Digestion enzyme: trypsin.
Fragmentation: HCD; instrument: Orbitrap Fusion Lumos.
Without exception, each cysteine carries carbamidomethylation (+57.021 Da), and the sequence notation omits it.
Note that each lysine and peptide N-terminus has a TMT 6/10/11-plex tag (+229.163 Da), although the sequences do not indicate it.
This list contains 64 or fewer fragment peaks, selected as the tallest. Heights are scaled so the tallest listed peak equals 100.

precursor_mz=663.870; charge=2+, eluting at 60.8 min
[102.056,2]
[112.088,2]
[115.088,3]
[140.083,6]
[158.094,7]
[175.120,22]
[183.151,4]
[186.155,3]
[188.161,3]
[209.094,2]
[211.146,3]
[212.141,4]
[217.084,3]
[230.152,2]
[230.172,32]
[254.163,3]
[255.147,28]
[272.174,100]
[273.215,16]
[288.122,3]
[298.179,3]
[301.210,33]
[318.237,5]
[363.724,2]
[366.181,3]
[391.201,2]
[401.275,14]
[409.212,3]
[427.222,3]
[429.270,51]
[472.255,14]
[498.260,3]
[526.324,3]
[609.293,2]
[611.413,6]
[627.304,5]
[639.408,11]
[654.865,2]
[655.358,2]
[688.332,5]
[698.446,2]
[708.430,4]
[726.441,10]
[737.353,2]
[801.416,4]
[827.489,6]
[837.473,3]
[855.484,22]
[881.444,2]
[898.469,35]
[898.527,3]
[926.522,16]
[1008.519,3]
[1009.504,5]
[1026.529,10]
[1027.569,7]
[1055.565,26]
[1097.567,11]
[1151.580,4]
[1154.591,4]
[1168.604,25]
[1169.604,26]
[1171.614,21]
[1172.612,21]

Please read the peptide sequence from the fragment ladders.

For the precursor at m/z 663.870 in charge state 2+, the neutral mass is 1325.725 Da.

y ladder, starting at 19.018 for water plus a proton, read from the C-terminus:
y1 175.120: +156.102 = R
y2 272.174: +97.054 = P
y4 472.255: +200.081 = perhaps A + E (order unknown)
y6 688.332: +216.077 = perhaps D + T, or E + S (order unknown)
y7 801.416: +113.084 = L/I
y8 898.469: +97.053 = P
y9 1026.529: +128.060 = Q
Subtracting the last y ion from MH+: 300.20 = A with the terminal +229.16

For the b series, read from the N-terminus and start from a proton (1.007):
b1 301.210: +300.203 = A with the terminal +229.16
b2 429.270: +128.060 = Q
b3 526.324: +97.054 = P
b4 639.408: +113.084 = L/I
b5 726.441: +87.033 = S
b6 855.484: +129.043 = E
b7 926.522: +71.038 = A
b8 1055.565: +129.043 = E
Final b -> MH+ less water: 253.16 = perhaps P + R (order unknown)

matched_peptide = AQPLSEAEPR; calculated_mass = 1325.714 Da. Telling L from I takes more than these masses.

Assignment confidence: very high
Identified fragments:
- 102.056: imm E
- 112.088: imm R-NH3
- 158.094: y1-NH3
- 175.120: y1
- 183.151: internal PL-CO
- 211.146: internal PL
- 217.084: internal SE
- 230.172: intact tag
- 254.163: y2-H2O
- 255.147: y2-NH3
- 272.174: y2
- 273.215: a1
- 288.122: internal SEA
- 298.179: internal PLS
- 301.210: b1
- 401.275: a2
- 427.222: internal PLSE
- 429.270: b2
- 472.255: y4
- 498.260: internal PLSEA
- 526.324: b3
- 611.413: a4
- 627.304: internal PLSEAE
- 639.408: b4
- 654.865: prec-H2O(2+)
- 655.358: prec-NH3(2+)
- 688.332: y6
- 698.446: a5
- 708.430: b5-H2O
- 726.441: b5
- 801.416: y7
- 827.489: a6
- 837.473: b6-H2O
- 855.484: b6
- 881.444: y8-NH3
- 898.469: y8
- 898.527: a7
- 926.522: b7
- 1008.519: y9-H2O
- 1009.504: y9-NH3
- 1026.529: y9
- 1027.569: a8
- 1055.565: b8